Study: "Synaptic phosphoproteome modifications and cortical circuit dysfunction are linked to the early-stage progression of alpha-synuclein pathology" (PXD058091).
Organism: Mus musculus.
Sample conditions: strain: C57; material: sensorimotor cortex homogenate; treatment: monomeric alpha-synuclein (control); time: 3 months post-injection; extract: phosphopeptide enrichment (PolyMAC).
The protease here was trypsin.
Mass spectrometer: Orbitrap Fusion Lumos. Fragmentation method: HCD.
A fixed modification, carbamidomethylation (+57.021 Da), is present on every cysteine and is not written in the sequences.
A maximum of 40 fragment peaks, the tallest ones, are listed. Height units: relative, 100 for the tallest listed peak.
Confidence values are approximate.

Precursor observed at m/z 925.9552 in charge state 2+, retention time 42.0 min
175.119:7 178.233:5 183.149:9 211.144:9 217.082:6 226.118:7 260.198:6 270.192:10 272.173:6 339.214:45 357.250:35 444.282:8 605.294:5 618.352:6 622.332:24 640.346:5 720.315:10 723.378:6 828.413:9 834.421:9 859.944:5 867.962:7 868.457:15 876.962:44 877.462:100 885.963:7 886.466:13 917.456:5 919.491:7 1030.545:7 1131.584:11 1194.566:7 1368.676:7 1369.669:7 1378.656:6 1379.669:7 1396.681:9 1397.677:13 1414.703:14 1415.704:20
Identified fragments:
183.149	internal-PL-CO
211.144	internal-PL
217.082	internal-DT
260.198	y2+
270.192	b2+
339.214	b3-H3PO4+
357.250	y3+
444.282	y4+
618.352	y6+
622.332	b6-H3PO4+
720.315	b6+
723.378	b7-H3PO4+
834.421	y8+
876.962	precursor-H3PO4++
919.491	b9-H3PO4+
1030.545	y10+
1131.584	y11+
1396.681	b14-H3PO4+
1397.677	y14-NH3+
1414.703	y14+
1415.704	y14+ iso1
Match: RIS[+79.9663]PADTPVSESSSPLK [confident, 99%]
Chemical formula: C75H128N21O31P | Error: +7.3 ppm | Cleavages seen: 9 of 16 | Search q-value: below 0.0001 | Protein's organism: Mus musculus | Observed mass: 1849.896 Da | Residues the ladder does not order: R1-I2, P4-D6, P8-V9, S10-E11, L16-K17